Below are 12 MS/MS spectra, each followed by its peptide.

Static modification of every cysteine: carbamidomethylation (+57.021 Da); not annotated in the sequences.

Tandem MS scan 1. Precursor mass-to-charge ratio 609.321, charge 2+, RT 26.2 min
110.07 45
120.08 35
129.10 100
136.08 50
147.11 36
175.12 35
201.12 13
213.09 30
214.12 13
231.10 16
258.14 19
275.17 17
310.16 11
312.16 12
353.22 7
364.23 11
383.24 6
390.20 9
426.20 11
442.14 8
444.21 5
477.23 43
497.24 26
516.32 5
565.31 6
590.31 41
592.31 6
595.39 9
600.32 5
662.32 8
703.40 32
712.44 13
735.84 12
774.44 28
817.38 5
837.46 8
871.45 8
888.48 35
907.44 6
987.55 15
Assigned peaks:
  147.11 y1
  275.17 y2
  390.20 y3
  477.23 y4
  590.31 y5
  703.40 y6
  774.44 y7
  888.48 y8
  987.55 y9
  231.10 b2
  444.21 b4
  129.10 y1-H2O
  258.14 y2-NH3
  871.45 y8-NH3
  213.09 b2-H2O
  312.16 b3-H2O
  426.20 b4-H2O
  497.24 b5-H2O
  600.32 prec-H2O++
  201.12 int(TV)
  214.12 int(VN)
Ranked matches:
* ETVNALISDQK	99%
Mods: none
Elemental formula: C51H88N14O20
Explained intensity: 64%
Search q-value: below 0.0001

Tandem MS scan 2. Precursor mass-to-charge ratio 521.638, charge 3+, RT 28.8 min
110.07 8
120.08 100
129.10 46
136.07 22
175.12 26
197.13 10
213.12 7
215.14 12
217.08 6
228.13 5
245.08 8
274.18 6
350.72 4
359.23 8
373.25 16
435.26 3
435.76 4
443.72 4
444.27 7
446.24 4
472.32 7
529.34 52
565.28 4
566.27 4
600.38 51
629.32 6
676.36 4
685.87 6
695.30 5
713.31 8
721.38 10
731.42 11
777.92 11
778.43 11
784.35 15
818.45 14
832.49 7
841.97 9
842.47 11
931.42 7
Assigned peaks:
  175.12 y1
  274.18 y2
  373.25 y3
  472.32 y4
  529.34 y5
  600.38 y6
  731.42 y7
  818.45 y8
  832.49 b7
  228.13 int(AGV)
  120.08 imm(F)
Ranked matches:
* KLKEVFSMAGVVVR	99%
Mods: none
Elemental formula: C71H123N19O18S
Explained intensity: 53%
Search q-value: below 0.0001

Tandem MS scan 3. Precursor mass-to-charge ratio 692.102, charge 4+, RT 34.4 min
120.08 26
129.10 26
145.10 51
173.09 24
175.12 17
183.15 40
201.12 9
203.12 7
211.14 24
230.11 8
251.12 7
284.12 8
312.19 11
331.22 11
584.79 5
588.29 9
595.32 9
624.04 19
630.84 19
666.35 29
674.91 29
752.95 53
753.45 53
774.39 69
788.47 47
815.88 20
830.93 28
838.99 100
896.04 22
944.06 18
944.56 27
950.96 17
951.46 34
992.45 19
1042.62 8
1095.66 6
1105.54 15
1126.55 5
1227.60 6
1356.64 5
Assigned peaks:
  175.12 y1
  331.22 y2
  595.32 y11++
  630.84 y12++
  666.35 y13++
  774.39 y15++
  830.93 y16++
  992.45 b9
  1105.54 b10
  251.12 a2
  230.11 int(AAS)
  120.08 imm(F)
Ranked matches:
* FMDGDKNIAIISEAASSGISLQADRR	90%
Mods: none
Elemental formula: C116H193N35O41S
Explained intensity: 27%
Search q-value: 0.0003

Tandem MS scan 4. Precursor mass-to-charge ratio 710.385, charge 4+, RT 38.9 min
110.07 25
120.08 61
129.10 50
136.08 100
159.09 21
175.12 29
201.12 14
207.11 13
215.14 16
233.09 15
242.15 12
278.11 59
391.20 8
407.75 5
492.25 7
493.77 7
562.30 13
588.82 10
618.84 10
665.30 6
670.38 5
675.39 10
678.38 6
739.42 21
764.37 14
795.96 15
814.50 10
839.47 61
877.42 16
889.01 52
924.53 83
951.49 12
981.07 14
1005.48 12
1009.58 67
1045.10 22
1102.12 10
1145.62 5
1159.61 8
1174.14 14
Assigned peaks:
  175.12 y1
  407.75 y6++
  493.77 y8++
  562.30 y9++
  618.84 y10++
  675.39 y11++
  739.42 y12++
  795.96 y13++
  839.47 y14++
  889.01 y15++
  924.53 y16++
  981.07 y17++
  1009.58 y18++
  1045.10 y19++
  1102.12 y20++
  1174.14 y22++
  278.11 b2
  391.20 b3
  492.25 b4
  201.12 int(SL)
  215.14 int(LT)
  242.15 int(LQ)
  110.07 imm(H)
  136.08 imm(Y)
Ranked matches:
* YNLTGSNAGLAVSLQLLHGDIEQIRR	99%
Mods: none
Elemental formula: C123H204N38O39
Explained intensity: 72%
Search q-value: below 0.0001

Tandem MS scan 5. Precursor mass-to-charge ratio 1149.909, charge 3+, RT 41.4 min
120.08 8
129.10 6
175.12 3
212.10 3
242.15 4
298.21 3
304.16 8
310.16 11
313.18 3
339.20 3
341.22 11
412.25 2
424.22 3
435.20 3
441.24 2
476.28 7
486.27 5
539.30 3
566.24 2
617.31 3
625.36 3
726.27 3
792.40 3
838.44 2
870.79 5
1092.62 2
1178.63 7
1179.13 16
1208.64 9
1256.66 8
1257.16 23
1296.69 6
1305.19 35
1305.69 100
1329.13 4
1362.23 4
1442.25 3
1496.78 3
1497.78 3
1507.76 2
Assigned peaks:
  175.12 y1
  476.28 y4
  1496.78 y14
  1256.66 y24++
  1305.19 y25++
  304.16 b3
  435.20 b4
  566.24 b5
  726.27 b6
  1296.69 y25-NH3++
  129.10 a2
  313.18 int(AIQ)
  120.08 imm(F)
  1257.16 y24++ isotope
  1305.69 y25++ isotope
  1497.78 y14 isotope
Ranked matches:
* GVFMMCIPPPNVTGSLHLGHALTNAIQDSLTR	90%
Mods: only the fixed ones
Elemental formula: C150H243N43O44S3
Explained intensity: 66%
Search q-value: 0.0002

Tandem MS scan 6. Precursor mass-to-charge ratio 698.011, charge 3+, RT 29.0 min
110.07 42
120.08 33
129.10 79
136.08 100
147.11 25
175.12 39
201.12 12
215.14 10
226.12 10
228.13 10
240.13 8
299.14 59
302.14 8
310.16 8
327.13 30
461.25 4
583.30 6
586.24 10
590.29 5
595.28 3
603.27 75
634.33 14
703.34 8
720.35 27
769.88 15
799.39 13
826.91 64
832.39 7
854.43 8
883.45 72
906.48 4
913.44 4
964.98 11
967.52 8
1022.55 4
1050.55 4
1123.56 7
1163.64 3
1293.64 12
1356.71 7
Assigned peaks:
  175.12 y1
  603.27 y5
  302.14 y5++
  799.39 y7
  913.44 y8
  1123.56 y10
  720.35 y12++
  769.88 y13++
  826.91 y14++
  883.45 y15++
  964.98 y16++
  327.13 b2
  1293.64 b10
  586.24 y5-NH3
  299.14 a2
  228.13 int(IN)
  136.08 imm(Y)
Ranked matches:
* YYINVCRPLNPVPGCNR	99%
Mods: only the fixed ones
Elemental formula: C91H142N28O25S2
Explained intensity: 64%
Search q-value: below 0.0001

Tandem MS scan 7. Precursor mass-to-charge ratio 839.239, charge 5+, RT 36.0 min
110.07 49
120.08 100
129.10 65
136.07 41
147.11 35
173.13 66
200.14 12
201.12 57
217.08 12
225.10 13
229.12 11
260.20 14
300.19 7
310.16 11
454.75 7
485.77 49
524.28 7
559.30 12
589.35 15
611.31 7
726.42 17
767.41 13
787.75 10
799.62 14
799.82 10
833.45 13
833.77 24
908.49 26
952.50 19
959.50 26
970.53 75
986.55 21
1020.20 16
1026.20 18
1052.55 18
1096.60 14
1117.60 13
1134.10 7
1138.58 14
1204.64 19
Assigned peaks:
  147.11 y1
  260.20 y2
  726.42 y6
  970.53 y8
  485.77 y8++
  1117.60 y9
  559.30 y9++
  1204.64 y10
  201.12 b2
  300.19 b3
  524.28 b5
  611.31 b6
  1096.60 b11
  129.10 y1-H2O
  908.49 b9-H2O
  454.75 b9-H2O++
  173.13 a2
  200.14 int(AK)
  217.08 int(SE)
  225.10 int(SH)
  229.12 int(EV)
  110.07 imm(H)
  120.08 imm(F)
Ranked matches:
* TVVSHSLTTLGLEVAKQSQHDKIDASELSFPFHESILK	90%
Mods: none
Elemental formula: C187H299N49O60
Explained intensity: 70%
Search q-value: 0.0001

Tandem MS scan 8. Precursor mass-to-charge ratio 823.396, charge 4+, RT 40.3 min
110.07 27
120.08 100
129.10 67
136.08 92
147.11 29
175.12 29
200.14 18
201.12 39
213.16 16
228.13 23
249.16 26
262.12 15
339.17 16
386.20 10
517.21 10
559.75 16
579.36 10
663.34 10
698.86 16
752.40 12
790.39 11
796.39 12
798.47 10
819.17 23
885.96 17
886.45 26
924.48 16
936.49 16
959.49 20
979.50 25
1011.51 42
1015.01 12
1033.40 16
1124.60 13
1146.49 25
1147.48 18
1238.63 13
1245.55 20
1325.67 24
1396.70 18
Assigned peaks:
  175.12 y1
  579.36 y4
  924.48 y7
  1011.51 y8
  1124.60 y9
  1238.63 y10
  1325.67 y11
  663.34 y11++
  1396.70 y12
  698.86 y12++
  885.96 y16++
  959.49 y17++
  1033.40 b8
  517.21 b8++
  1146.49 b9
  1245.55 b10
  200.14 y3-NH3++
  1015.01 y18-NH3++
  249.16 a2
  201.12 int(LS)
  213.16 int(LV)
  228.13 int(VQ)
  262.12 int(FGG)
  386.20 int(LASN)
  110.07 imm(H)
  120.08 imm(F)
  136.08 imm(Y)
  886.45 y16++ isotope
Ranked matches:
* LYDQCHDTLVQFGGFLASNLSTEDYIKR	90%
Mods: only the fixed ones
Elemental formula: C146H220N38O47S
Explained intensity: 73%
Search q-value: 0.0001

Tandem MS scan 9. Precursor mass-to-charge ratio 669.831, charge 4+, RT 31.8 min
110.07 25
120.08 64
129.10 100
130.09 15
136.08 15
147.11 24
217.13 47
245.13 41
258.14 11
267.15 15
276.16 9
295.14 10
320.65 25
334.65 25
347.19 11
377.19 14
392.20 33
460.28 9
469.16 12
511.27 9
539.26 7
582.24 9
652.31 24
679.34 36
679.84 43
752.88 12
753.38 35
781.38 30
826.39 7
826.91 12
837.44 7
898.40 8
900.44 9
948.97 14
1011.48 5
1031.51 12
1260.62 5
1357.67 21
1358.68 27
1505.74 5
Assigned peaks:
  147.11 y1
  276.16 y2
  347.19 y3
  460.28 y4
  837.44 y7
  1031.51 y9
  1260.62 y11
  1357.67 y12
  679.34 y12++
  752.88 y13++
  334.65 b6++
  781.38 b7
  652.31 b17+++
  129.10 y1-H2O
  130.09 y1-NH3
  258.14 y2-H2O
  753.38 a7
  217.13 int(PF-CO)
  245.13 int(PF)
  267.15 int(FF-CO)
  295.14 int(FF)
  392.20 int(PFF)
  469.16 int(NCGH)
  539.26 int(PFFF)
  110.07 imm(H)
  120.08 imm(F)
  136.08 imm(Y)
  679.84 y12++ isotope
  1358.68 y12 isotope
Ranked matches:
* AKNCGHIPFFFPTQGHDYVLAEK	99%
Mods: only the fixed ones
Elemental formula: C124H178N32O33S
Explained intensity: 86%
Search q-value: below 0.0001

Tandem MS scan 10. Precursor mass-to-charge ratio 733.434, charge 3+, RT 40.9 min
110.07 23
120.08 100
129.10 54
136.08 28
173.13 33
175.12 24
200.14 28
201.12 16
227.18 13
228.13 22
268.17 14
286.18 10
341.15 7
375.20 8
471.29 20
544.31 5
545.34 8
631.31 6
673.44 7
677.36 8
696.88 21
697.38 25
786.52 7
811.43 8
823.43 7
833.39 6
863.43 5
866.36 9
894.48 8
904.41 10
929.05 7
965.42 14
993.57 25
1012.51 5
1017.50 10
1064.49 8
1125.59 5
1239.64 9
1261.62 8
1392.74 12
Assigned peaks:
  175.12 y1
  545.34 y5
  673.44 y6
  786.52 y7
  929.05 y17++
  993.57 y18++
Ranked matches:
* LVEAISRDLSSQLLKVLGTR	90%
Mods: none
Elemental formula: C96H172N28O30
Explained intensity: 12%
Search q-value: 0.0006

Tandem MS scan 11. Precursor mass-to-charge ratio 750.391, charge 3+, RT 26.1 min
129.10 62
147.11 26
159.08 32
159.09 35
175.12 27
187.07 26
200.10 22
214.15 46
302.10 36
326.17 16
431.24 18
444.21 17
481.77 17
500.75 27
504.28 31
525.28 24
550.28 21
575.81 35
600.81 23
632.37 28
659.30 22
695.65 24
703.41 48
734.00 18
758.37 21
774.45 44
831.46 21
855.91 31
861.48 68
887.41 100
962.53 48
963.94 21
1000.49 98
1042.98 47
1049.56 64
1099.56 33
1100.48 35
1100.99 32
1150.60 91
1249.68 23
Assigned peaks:
  147.11 y1
  504.28 y5
  632.37 y6
  703.41 y7
  774.45 y8
  861.48 y9
  431.24 y9++
  962.53 y10
  481.77 y10++
  1049.56 y11
  525.28 y11++
  1150.60 y12
  575.81 y12++
  1249.68 y13
  831.46 y17++
  187.07 b2
  302.10 b3
  659.30 b7
  758.37 b8
  887.41 b9
  444.21 b9++
  1000.49 b10
  500.75 b10++
  1099.56 b11
  550.28 b11++
  600.81 b12++
  129.10 y1-H2O
  159.08 a2
  200.10 int(QA)
Ranked matches:
* DADASKAVEIVTSTSAAKTGQAK	99%
Mods: none
Elemental formula: C93H161N27O37
Explained intensity: 77%
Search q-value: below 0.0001

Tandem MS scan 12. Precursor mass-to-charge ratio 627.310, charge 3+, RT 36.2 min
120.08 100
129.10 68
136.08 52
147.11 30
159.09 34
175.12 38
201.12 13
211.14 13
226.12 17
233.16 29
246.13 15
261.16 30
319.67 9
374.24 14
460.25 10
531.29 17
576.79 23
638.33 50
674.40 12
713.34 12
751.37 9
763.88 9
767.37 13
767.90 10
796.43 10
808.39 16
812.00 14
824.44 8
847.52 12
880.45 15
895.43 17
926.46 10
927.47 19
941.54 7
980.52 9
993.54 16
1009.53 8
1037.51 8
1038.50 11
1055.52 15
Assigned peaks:
  175.12 y1
  460.25 y4
  531.29 y5
  751.37 y7
  808.39 y8
  895.43 y9
  1037.51 y11
  136.08 imm(Y)
Ranked matches:
* TGLTPLMEAASGGYAEVGR	90%
Mods: none
Elemental formula: C80H130N22O28S
Explained intensity: 20%
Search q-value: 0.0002

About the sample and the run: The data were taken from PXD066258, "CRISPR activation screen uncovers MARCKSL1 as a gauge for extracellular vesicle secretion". Species: Homo sapiens. Digestion of the proteins employed trypsin. Which fragmentation method? HCD.